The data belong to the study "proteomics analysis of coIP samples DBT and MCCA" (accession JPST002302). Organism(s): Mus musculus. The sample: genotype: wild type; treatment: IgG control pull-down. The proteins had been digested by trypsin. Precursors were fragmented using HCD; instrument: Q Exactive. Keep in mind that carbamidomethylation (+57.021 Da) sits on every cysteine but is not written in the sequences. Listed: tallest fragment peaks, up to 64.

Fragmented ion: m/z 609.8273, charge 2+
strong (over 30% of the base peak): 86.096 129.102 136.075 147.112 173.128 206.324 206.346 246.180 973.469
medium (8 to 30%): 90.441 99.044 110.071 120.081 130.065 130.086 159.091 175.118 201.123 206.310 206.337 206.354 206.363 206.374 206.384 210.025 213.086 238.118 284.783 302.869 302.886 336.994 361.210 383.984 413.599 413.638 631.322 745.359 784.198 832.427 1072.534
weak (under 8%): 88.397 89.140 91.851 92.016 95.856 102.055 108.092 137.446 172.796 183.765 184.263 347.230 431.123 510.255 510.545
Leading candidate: (+26)-DRFSVNLDVK - low
Observed mass: 1217.640 Da
Assigned peaks: [(86.10, "imm. L/I"), (120.08, "imm. F"), (129.10, "y1-H2O"), (130.09, "y1-NH3"), (147.11, "y1"), (246.18, "y2"), (361.21, "y3"), (631.32, "b5"), (745.36, "b6"), (973.47, "b8"), (1072.53, "b9")]